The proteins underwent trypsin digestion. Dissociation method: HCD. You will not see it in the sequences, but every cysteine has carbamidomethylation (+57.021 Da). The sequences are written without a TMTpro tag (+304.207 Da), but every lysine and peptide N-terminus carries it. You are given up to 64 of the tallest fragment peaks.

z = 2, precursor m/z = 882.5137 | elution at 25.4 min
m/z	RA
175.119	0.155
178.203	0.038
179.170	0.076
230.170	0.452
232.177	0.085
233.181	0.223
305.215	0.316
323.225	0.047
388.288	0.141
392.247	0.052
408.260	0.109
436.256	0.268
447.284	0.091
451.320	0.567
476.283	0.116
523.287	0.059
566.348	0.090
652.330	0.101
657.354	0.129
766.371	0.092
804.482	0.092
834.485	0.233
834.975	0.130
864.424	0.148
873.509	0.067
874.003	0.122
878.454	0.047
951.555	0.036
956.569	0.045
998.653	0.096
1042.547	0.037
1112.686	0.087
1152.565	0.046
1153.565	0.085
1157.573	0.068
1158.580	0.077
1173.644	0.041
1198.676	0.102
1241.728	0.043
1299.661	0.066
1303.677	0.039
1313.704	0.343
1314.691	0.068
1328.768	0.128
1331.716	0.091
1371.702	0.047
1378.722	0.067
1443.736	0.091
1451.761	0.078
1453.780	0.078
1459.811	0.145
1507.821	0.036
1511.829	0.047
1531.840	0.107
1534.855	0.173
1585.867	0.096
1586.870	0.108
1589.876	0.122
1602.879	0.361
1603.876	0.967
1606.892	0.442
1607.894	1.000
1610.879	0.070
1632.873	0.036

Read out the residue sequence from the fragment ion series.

Neutral mass 1763.013 Da (precursor m/z 882.5137, 2+).

We read the y series from the C-terminus, starting from water plus a proton (19.018):
y1 451.320: +432.302 = K(+304.21)
y2 566.348: +115.028 = D
y3 998.653: +432.305 = K(+304.21)
y4 1112.686: +114.033 = N
y5 1241.728: +129.042 = E
y6 1328.768: +87.040 = S
Whole peptide (MH+) minus the last y ion: 435.25 = M with the terminal +304.21

The b ladder begins at 1.007 (a proton) and is read from the N-terminus:
b1 436.256: +435.249 = M with the terminal +304.21
b2 523.287: +87.031 = S
b3 652.330: +129.043 = E
b4 766.371: +114.041 = N
b5 1198.676: +432.305 = K(+304.21)
b6 1313.704: +115.028 = D
Mass difference, last b ion to MH+ minus H2O: 432.31 = K(+304.21)

For the matched peptide, MSENKDK, the calculated mass is 1763.007 Da.

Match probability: 99%
Peak annotations:
cleaved tag: 305.215
a(1): 408.260
b(1): 436.256
y(1): 451.320
b(2): 523.287
y(2): 566.348
b(3): 652.330
b(6)^2: 657.354
b(4): 766.371
parent-H2O^2: 873.509
parent-NH3^2: 874.003
y(3): 998.653
y(4): 1112.686
b(5): 1198.676
y(5): 1241.728
b(6): 1313.704
y(6): 1328.768